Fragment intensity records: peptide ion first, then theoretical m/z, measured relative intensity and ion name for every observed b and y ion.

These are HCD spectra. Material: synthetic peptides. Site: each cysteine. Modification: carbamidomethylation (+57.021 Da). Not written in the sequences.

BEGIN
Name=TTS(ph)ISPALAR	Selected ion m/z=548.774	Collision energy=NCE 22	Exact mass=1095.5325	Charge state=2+
     mass      RA % assignment
=============================
  203.103      45.0        b2
  246.156       9.0        y2
  264.169       1.0      y5²⁺
  307.685       2.0      y6²⁺
  359.240       3.0        y3
  370.101      10.0        b3
  430.277       2.0        y4
  447.726       3.0      y8²⁺
  483.185       2.0        b4
  498.250      17.0      y9²⁺
  527.330      65.0        y5
  570.217      12.0        b5
  614.362     100.0        y6
  727.446      18.0        y7
  894.444      65.0        y8
END

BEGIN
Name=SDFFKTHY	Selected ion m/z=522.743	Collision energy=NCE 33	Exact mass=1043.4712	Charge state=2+
     mass      RA % assignment
=============================
  182.081      67.0        y1
  203.066      65.0        b2
  319.140      79.0        y2
  348.179      14.0      y5²⁺
  350.135      45.0        b3
  420.188      61.0        y3
  421.713      80.0      y6²⁺
  432.206      11.0      b7²⁺
  479.227      31.0      y7²⁺
  497.203       5.0        b4
  548.283      80.0        y4
  695.351     100.0        y5
  726.346      11.0        b6
  842.420      47.0        y6
  863.405      14.0        b7
  957.446       8.0        y7
END

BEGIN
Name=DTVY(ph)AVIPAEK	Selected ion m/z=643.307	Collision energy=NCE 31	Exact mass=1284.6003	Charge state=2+
     mass      RA % assignment
=============================
  147.113       5.0        y1
  217.082      14.0        b2
  276.155       5.0        y2
  316.150       5.0        b3
  347.193       4.0        y3
  444.245     100.0        y4
  535.270      18.0      y9²⁺
  557.329      17.0        y5
  559.180       5.0        b4
  585.794       1.0     y10²⁺
  630.217       7.0        b5
  656.398       7.0        y6
  727.435      16.0        y7
  729.286       5.0        b6
  970.465      28.0        y8
 1069.533       4.0        y9
END

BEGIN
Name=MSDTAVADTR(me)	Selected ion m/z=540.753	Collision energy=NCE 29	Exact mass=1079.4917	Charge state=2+
     mass      RA % assignment
=============================
  189.135       5.0        y1
  219.080      22.0        b2
  290.182      29.0        y2
  334.107      17.0        b3
  405.209      14.0        y3
  435.154      11.0        b4
  476.246      83.0        y4
  506.192      12.0        b5
  575.315     100.0        y5
  605.260       3.0        b6
  646.352      74.0        y6
  747.400      50.0        y7
  862.427      68.0        y8
  949.458      66.0        y9
END

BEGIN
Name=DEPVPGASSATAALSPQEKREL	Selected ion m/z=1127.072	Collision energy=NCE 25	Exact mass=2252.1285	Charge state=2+
     mass      RA % assignment
=============================
  245.077       3.0        b2
  342.130      14.0        b3
  417.246       2.0        y3
  441.198       7.0        b4
  545.341       4.0        y4
  666.309       3.0        b7
  753.341       1.0        b8
  794.420       1.0     y15²⁺
  899.495      11.0        y7
  906.976     100.0     y18²⁺
  911.411       1.0       b10
  986.527      10.0        y8
 1005.037      38.0     y20²⁺
 1012.458       1.0       b11
 1061.524       3.0     b21²⁺
 1069.558      27.0     y21²⁺
 1083.495       2.0       b12
 1099.611       4.0        y9
 1154.532       2.0       b13
 1170.648       4.0       y10
 1241.685       2.0       y11
 1267.616       2.0       b14
 1342.733       2.0       y12
 1354.649       1.0       b15
END

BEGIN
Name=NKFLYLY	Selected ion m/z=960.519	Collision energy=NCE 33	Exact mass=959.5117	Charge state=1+
     mass      RA % assignment
=============================
  182.081       5.0        y1
  243.145      83.0        b2
  295.165      13.0        y2
  390.214     100.0        b3
  503.298      58.0        b4
  666.361      52.0        b5
  779.445      20.0        b6
END